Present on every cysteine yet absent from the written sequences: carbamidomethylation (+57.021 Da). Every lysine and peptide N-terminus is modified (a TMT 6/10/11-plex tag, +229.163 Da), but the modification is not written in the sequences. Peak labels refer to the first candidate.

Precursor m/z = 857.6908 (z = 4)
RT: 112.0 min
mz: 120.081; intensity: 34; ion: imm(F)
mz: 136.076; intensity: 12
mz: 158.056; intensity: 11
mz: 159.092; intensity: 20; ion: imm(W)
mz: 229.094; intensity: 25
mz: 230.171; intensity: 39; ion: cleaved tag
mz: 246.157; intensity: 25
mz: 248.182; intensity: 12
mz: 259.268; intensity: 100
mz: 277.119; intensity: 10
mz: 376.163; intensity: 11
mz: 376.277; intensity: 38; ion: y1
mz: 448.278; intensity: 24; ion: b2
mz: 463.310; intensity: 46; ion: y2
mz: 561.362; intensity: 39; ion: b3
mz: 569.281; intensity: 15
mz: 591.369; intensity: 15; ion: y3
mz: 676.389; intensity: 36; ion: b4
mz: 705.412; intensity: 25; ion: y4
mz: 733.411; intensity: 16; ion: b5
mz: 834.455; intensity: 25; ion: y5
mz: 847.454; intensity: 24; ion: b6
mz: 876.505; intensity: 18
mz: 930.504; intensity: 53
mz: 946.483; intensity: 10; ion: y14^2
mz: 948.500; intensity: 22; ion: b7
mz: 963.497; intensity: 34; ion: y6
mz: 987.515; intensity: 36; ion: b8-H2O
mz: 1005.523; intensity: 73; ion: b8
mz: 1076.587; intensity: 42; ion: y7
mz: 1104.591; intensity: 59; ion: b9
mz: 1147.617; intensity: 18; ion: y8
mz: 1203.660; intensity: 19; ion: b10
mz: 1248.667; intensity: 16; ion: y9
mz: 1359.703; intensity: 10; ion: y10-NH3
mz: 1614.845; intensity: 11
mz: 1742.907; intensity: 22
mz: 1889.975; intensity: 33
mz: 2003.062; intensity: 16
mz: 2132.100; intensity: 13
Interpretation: AFIN[+0.9840]GNTGVVFGEWSEIQTAIEENQSK - confident, 99%
PTMs: deamidation on N4
Elemental formula: C147[13C]8H237N35[15N]2O50
Mass error: -0.2 ppm
Protein match: 2,3,4,5-tetrahydropyridine-2,6-dicarboxylate N-acetyltransferase (dapH, O34981)
Organism: Bacillus subtilis
Precursor neutral mass: 3426.734 Da

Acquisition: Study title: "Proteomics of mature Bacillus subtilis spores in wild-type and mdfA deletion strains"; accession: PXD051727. The sample comes from Bacillus subtilis PY79. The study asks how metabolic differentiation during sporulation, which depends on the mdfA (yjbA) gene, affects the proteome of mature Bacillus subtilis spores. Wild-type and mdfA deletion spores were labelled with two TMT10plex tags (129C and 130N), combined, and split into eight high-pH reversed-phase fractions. The protein sample was treated with trypsin for digestion. The experiment used Orbitrap Fusion as its mass spectrometer.